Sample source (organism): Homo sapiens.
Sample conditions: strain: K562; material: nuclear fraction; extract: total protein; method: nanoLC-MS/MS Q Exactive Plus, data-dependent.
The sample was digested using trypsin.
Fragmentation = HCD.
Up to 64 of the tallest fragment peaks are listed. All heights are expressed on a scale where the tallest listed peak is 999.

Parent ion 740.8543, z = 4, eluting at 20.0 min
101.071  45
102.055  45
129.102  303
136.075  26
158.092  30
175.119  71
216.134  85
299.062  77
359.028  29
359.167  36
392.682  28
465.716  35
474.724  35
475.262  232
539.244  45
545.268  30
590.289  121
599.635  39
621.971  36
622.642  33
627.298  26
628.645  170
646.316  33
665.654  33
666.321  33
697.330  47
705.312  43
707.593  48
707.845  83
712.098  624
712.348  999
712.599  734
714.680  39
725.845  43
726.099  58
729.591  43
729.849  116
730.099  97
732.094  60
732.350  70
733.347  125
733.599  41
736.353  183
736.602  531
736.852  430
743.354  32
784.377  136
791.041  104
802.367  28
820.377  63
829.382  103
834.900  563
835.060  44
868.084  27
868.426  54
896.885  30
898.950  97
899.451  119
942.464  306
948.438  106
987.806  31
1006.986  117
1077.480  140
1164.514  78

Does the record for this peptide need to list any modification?
No.

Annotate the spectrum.
101.071 is immonium Q, 102.055 is immonium E, 136.075 is immonium Y, 158.092 is y1-NH3, 175.119 is y1, 216.134 is internal SK, 359.167 is b3, 465.716 is b9-H2O++, 474.724 is b9++, 475.262 is y5, 539.244 is b10++, 545.268 is b5, 590.289 is y6, 599.635 is y16+++, 621.971 is b17+++, 627.298 is y11++, 628.645 is y17+++, 646.316 is b6, 697.330 is b13++, 705.312 is y7, 712.098 is y26++++, 712.348 is y26++++ iso1, 712.599 is y26++++ iso2, 733.347 is b7, 736.353 is precursor-H2O++++, 736.602 is precursor-NH3++++, 736.852 is precursor-NH3++++ iso1, 743.354 is y20+++, 784.377 is y14++, 791.041 is b21+++, 802.367 is b8-H2O, 820.377 is b8, 829.382 is b22+++, 834.900 is y15++, 835.060 is y23+++, 868.084 is y24+++, 868.426 is y24+++ iso1, 898.950 is y16++, 899.451 is y16++ iso1, 942.464 is y17++, 948.438 is b9, 1006.986 is y18++, 1077.480 is b10, 1164.514 is b11

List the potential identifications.
DSRVSTSSQESKTTNVRQTYDDGAATR (confidence 99%)